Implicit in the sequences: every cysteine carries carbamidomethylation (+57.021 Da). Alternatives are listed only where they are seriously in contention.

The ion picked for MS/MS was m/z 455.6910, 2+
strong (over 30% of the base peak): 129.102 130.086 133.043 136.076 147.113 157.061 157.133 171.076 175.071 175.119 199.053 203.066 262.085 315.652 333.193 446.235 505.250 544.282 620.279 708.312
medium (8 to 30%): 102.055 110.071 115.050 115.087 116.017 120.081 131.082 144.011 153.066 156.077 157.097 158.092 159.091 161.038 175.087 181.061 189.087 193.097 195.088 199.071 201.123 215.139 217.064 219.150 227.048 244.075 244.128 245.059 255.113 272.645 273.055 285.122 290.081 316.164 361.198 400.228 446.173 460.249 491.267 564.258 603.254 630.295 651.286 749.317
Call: SDGSCAWK 0.99
PTMs: only the fixed ones
Formula: C37H55N11O14S
Precursor mass error: +2.6 ppm
Matched intensity: 27%
Measured neutral mass: 909.367 Da
Peaks accounted for: 147.113 (y1 +K), 333.193 (y2 +W), 564.258 (y4 +CA), 651.286 (y5 +S), 708.312 (y6 +G), 203.066 (b2 +SD), 129.102 (y1-H2O), 130.086 (y1-NH3), 316.164 (y2-NH3), 175.071 (a2), 133.043 (imm(C(cam))), 159.091 (imm(W))

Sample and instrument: The sample was sourced from Salmo salar. Experimental condition: material: blood serum. Peptides were produced with trypsin as the protease. Which instrument and fragmentation? Q Exactive and HCD.